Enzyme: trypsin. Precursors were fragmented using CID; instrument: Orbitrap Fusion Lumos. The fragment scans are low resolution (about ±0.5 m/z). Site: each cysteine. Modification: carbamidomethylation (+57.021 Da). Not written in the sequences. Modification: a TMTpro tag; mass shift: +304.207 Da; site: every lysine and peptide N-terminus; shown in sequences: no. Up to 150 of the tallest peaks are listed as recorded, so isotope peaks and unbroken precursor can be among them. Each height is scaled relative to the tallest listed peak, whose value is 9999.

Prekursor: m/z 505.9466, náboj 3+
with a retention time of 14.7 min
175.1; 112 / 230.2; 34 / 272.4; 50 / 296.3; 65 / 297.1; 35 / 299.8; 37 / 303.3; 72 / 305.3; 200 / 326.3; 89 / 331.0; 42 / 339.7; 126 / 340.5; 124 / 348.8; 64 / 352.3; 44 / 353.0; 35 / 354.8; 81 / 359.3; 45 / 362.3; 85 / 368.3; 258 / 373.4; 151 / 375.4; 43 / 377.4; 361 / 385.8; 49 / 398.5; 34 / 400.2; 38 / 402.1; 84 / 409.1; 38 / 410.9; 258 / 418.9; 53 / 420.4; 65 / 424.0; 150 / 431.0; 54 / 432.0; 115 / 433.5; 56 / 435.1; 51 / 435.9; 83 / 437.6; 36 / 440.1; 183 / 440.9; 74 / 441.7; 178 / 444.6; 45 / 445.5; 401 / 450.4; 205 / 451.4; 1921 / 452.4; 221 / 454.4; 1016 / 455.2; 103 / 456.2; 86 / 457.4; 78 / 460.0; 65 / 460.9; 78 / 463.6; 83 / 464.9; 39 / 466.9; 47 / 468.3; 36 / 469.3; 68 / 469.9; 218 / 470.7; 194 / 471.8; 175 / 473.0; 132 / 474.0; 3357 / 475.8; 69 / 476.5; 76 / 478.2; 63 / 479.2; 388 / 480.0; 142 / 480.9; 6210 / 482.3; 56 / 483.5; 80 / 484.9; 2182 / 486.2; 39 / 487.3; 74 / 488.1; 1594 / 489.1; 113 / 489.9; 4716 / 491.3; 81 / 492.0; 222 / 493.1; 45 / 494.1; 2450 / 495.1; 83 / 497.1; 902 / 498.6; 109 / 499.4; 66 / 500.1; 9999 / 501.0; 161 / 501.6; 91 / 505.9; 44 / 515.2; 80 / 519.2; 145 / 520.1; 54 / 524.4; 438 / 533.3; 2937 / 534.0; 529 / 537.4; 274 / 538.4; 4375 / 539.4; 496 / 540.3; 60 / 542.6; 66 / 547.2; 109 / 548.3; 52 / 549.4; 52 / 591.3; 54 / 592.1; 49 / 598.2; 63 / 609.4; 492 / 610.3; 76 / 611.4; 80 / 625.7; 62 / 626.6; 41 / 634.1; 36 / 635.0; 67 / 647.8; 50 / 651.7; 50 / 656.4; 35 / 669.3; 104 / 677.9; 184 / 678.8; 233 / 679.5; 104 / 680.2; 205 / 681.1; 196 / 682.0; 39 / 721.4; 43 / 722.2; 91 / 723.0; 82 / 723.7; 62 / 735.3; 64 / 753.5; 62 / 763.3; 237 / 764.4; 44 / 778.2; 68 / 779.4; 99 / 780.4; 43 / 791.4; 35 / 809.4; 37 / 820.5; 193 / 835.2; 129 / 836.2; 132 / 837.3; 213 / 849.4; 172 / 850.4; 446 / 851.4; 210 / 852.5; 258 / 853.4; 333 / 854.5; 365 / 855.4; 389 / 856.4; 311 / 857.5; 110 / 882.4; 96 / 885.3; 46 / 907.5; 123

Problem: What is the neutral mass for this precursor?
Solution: (m/z − 1.00728) × 3 = 1514.818 Da.

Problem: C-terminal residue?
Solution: Lysine, written K.

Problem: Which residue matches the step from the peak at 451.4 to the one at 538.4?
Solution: The gap comes to 87.0. The residue that fits is serine (S), residue mass 87.0.

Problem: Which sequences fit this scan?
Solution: QNSEGSASK, 0.99

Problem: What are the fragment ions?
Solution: [(451.4, "y1 +K"), (538.4, "y2 +S"), (609.4, "y3 +A"), (305.3, "y3++"), (377.4, "y5++ +GS"), (763.3, "b4"), (410.9, "b5++ +G"), (454.4, "b6++ +S"), (489.9, "b7++ +A"), (533.3, "b8++ +S"), (480.9, "b7-H2O++"), (524.4, "b8-H2O++"), (500.1, "prec-H2O+++"), (452.4, "y1 13C"), (539.4, "y2 13C"), (610.3, "y3 13C"), (764.4, "b4 13C")]

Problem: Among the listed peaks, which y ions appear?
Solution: y1, y2, y3 and y5.